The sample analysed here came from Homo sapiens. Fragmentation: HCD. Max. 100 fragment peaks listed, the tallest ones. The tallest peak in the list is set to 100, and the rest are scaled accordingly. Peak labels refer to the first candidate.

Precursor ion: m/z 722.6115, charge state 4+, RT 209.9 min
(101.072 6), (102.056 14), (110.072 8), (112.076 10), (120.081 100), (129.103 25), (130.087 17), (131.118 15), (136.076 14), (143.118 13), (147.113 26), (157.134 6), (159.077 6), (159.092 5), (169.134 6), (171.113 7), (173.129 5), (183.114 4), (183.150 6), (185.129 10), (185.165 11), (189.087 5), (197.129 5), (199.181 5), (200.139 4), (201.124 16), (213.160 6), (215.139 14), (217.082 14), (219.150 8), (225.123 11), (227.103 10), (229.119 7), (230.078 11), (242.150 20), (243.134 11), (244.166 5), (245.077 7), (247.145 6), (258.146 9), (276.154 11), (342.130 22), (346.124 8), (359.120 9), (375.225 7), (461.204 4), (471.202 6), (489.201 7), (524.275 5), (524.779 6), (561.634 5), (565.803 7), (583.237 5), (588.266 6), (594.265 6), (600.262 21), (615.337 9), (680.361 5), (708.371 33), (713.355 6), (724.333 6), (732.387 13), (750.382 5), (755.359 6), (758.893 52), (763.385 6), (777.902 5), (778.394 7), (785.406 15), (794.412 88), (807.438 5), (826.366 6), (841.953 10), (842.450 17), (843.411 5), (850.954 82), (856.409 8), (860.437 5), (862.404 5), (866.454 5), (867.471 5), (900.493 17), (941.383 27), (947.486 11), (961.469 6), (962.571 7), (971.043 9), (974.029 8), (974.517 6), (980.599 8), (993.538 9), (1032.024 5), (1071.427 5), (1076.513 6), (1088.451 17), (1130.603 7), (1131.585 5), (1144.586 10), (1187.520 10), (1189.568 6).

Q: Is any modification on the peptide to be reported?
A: No modifications to list.

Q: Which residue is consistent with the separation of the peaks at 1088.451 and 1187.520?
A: It works out to 99.069, which fits valine (V) (residue mass 99.068).

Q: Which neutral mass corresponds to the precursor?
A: Applying (m/z − 1.00728) × 4 yields 2886.417 Da.

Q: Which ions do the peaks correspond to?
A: 101.072 [immonium Q] | 102.056 [immonium E] | 110.072 [immonium H] | 120.081 [immonium F] | 129.103 [y1-H2O] | 130.087 [y1-NH3] | 147.113 [y1] | 157.134 [int(IA-CO)] | 159.077 [int(TG)] | 185.129 [int(IA)] | 185.165 [int(VI-CO)] | 201.124 [int(EV-CO)] | 213.160 [int(VI)] | 217.082 [int(DE-CO)] | 219.150 [int(FV-CO)] | 225.123 [b2-NH3] | 227.103 [int(EP)] | 229.119 [int(EV)] | 230.078 [int(ND)] | 242.150 [b2] | 245.077 [int(DE)] | 247.145 [int(FV)] | 258.146 [y2-H2O] | 276.154 [y2] | 342.130 [int(DEP)] | 359.120 [int(NDE)] | 375.225 [y3] | 489.201 [int(PEDF)] | 565.803 [y9 2+] | 583.237 [b5-NH3] | 588.266 [int(PEDFV)] | 600.262 [b5] | 615.337 [y10 2+] | 708.371 [y12 2+] | 750.382 [y13-NH3 2+] | 758.893 [y13 2+] | 763.385 [y20 3+] | 785.406 [y14-H2O 2+] | 794.412 [y14 2+] | 807.438 [y6] | 826.366 [b7] | 841.953 [y15-H2O 2+] | 842.450 [y15-NH3 2+] | 850.954 [y15 2+] | 900.493 [y16 2+] | 941.383 [b8] | 974.029 [y17 2+] | 993.538 [y8] | 1071.427 [b9-NH3] | 1088.451 [b9] | 1130.603 [y9] | 1144.586 [y20 2+] | 1187.520 [b10]

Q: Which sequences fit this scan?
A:
  LQNDEPEDFVIATGEVHSVREFVEK | 0.99